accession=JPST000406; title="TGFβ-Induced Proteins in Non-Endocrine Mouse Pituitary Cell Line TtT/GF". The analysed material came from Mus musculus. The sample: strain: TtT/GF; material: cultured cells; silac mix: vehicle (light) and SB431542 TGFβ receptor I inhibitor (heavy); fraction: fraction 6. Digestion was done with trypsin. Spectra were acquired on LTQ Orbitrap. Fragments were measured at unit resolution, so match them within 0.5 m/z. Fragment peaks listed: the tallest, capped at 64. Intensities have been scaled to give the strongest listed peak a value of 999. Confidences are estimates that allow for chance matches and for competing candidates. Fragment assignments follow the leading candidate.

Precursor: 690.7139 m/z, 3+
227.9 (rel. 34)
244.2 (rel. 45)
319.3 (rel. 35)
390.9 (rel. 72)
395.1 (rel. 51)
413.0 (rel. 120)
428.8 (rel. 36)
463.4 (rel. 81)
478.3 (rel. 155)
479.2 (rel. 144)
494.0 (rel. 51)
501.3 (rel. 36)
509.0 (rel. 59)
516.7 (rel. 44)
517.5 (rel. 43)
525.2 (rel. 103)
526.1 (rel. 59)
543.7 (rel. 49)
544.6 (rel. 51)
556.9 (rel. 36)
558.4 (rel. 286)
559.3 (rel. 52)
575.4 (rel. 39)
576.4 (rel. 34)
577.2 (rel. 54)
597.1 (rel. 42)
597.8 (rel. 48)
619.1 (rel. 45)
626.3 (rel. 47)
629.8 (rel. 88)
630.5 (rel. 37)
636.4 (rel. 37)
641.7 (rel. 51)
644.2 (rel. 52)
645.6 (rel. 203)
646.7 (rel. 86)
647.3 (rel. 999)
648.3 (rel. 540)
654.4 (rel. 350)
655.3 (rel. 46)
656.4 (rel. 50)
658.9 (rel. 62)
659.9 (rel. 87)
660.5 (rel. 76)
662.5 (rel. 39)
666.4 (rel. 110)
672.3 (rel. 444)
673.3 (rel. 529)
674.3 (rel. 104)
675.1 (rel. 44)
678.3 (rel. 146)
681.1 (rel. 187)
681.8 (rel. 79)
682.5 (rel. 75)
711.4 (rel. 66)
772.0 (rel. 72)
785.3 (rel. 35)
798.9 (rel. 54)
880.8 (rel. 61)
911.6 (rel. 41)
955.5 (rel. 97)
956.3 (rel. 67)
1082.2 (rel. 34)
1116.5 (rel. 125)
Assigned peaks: no assignments
Ranking: unidentified